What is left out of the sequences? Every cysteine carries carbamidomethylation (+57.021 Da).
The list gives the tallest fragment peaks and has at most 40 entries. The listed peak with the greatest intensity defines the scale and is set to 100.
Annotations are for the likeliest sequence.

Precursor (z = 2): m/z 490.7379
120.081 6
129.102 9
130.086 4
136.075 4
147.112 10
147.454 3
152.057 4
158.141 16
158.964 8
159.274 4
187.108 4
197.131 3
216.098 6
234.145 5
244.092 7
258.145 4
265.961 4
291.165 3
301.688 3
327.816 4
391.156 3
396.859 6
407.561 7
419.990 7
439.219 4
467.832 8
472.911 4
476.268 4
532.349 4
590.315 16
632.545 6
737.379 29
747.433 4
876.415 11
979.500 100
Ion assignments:
y1 147.11
y2 234.15
y4 476.27
y5 590.32
y6 737.38
b2 244.09
b3 391.16
y1-18 129.10
y1-17 130.09
a2 216.10
F immonium 120.08
Peptide call: NEFNLESK (prob. 99%)
Molecular formula: C42H65N11O16
Calculated monoisotopic mass: 979.4611 Da
Backbone bonds with an ion: 5 of 7
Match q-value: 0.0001
Neutral mass: 979.461 Da
Residues the ladder does not order: N1-E2, L5-E6

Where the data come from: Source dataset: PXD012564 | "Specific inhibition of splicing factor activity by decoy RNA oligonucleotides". Taxonomy: Homo sapiens. Conditions of this sample: strain: HEK293; material: nuclear extract; extract: biotinylated RNA oligonucleotide pull-down. For digestion, trypsin was used. The instrument used was Q Exactive. Processing: isotope clusters collapsed and converted to charge 1; other peaks left as measured.